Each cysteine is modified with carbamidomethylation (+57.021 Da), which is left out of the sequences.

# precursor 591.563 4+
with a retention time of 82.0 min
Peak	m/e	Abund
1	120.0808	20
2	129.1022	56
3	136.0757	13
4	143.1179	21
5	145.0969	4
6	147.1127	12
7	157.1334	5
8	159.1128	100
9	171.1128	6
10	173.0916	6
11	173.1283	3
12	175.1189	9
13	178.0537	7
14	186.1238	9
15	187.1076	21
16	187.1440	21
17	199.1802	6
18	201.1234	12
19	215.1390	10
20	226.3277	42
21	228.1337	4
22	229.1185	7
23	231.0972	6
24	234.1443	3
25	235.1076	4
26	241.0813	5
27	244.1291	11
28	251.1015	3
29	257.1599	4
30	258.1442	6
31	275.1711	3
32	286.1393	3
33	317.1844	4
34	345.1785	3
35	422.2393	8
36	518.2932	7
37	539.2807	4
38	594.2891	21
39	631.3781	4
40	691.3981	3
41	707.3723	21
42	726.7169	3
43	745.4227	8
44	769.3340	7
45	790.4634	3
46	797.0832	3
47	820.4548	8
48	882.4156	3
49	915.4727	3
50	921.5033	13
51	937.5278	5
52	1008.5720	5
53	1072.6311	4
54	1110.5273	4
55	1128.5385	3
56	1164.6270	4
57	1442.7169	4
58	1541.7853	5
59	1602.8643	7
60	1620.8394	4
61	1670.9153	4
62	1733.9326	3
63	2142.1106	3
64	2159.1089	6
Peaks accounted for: {"147.1127": "y(1)", "275.1711": "y(2)", "422.2393": "y(3)", "594.2891": "y(5)", "707.3723": "y(6)", "820.4548": "y(7)", "921.5033": "y(8)", "1164.6270": "y(10)", "1620.8394": "y(14)", "1733.9326": "y(15)", "187.1076": "b(2)", "129.1022": "y(1)-H2O", "257.1599": "y(2)-H2O", "258.1442": "y(2)-NH3", "2159.1089": "y(19)-H2O", "159.1128": "a(2)", "143.1179": "int. IG-CO", "171.1128": "int. IG", "186.1238": "int. GK", "187.1440": "int. TI-CO", "201.1234": "int. VE-CO", "215.1390": "int. TI", "229.1185": "int. VE", "244.1291": "int. DK", "286.1393": "int. IGD", "345.1785": "int. DKT", "120.0808": "imm. F"}
Sequence: SVEEGKIDDILDKTIIGDFQK (confident, 99%)
Modified residues: none; Formula: C104H171N25O37; Theoretical neutral mass: 2362.2268 Da; Matched intensity: 65%; Species: Rattus norvegicus; Precursor neutral mass: 2362.223 Da; Residues the ladder does not order: S1-V2, E3-K6, D8-L11, D12-K13, G17-D18

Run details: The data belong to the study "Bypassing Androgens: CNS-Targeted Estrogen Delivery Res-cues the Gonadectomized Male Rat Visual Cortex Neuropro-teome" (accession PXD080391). This one is from Rattus norvegicus. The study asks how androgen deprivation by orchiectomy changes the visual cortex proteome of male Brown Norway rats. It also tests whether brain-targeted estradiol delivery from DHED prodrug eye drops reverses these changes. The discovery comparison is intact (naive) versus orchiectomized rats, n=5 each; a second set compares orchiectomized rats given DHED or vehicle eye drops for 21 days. Recorded for this sample: strain: Brown Norway; material: visual cortex; treatment: orchiectomy. Protease: trypsin. What were the spectra measured on? Orbitrap Exploris 480.